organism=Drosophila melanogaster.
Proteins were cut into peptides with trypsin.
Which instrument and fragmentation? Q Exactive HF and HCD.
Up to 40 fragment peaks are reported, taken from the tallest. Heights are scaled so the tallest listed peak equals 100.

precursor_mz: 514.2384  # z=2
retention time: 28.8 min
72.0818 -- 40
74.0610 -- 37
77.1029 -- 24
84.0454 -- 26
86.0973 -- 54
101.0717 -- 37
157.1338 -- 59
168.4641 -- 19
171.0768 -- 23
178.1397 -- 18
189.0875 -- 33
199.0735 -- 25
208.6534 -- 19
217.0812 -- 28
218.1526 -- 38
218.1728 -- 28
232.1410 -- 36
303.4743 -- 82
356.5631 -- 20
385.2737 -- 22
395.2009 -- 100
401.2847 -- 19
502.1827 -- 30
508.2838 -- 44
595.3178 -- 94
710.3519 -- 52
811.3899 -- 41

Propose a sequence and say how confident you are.
ESTDSIYGR
Confidence in the match: 0.99
Other candidates: none

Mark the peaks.
y3 395.2009 | y5 595.3178 | imm L/I 86.0973 | y6 710.3519 | y4 508.2838 | y7 811.3899 | imm T 74.0610 | y2 232.1410 | a2 189.0875 | b5-H2O 502.1827 | b2 217.0812 | imm E-H2O 84.0454 | b2-H2O 199.0735

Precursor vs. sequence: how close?
m/z calculated: 514.2382. Resulting error: +0.4 ppm.

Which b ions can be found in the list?
b2.

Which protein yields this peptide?
Oxysterol-binding protein (Osbp, O18397), residues 368 to 376.

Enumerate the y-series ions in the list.
y2, y3, y4, y5, y6 and y7.